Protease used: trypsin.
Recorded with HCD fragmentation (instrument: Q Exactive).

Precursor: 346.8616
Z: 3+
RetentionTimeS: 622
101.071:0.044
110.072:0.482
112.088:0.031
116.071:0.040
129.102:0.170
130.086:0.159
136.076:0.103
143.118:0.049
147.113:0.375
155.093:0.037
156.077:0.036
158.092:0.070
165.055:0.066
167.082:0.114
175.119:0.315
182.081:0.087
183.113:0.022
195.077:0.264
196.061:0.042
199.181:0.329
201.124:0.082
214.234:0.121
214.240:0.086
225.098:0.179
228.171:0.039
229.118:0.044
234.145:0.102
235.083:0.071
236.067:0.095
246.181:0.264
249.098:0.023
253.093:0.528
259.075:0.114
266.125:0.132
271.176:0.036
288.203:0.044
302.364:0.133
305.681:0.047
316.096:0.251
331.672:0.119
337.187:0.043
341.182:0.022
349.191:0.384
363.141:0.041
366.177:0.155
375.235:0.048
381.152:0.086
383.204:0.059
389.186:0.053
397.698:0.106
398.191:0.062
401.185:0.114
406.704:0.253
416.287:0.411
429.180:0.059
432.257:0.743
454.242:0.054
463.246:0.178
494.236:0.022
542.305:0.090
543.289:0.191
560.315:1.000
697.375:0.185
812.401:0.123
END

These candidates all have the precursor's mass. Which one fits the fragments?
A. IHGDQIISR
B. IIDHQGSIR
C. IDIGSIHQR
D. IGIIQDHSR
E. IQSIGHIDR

B fits best.

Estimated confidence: confident, 99%
Peaks accounted for: Q immonium = 101.071; H immonium = 110.072; R-NH3 immonium = 112.088; y1-NH3 = 158.092; y1 = 175.119; internal-SI-H2O = 183.113; a2 = 199.181; internal-SI = 201.124; internal-DH-CO = 225.098; internal-ID = 229.118; internal-DH = 253.093; internal-HQ = 266.125; y2-NH3 = 271.176; y2 = 288.203; precursor-NH3³⁺ = 341.182; y6²⁺ = 349.191; internal-IDH = 366.177; y3 = 375.235; internal-DHQ = 381.152; y7-H2O²⁺ = 397.698; y7-NH3²⁺ = 398.191; y7²⁺ = 406.704; y4 = 432.257; y8-H2O²⁺ = 454.242; y8²⁺ = 463.246; internal-IDHQ = 494.236; y5-H2O = 542.305; y5-NH3 = 543.289; y5 = 560.315; y6 = 697.375; y7 = 812.401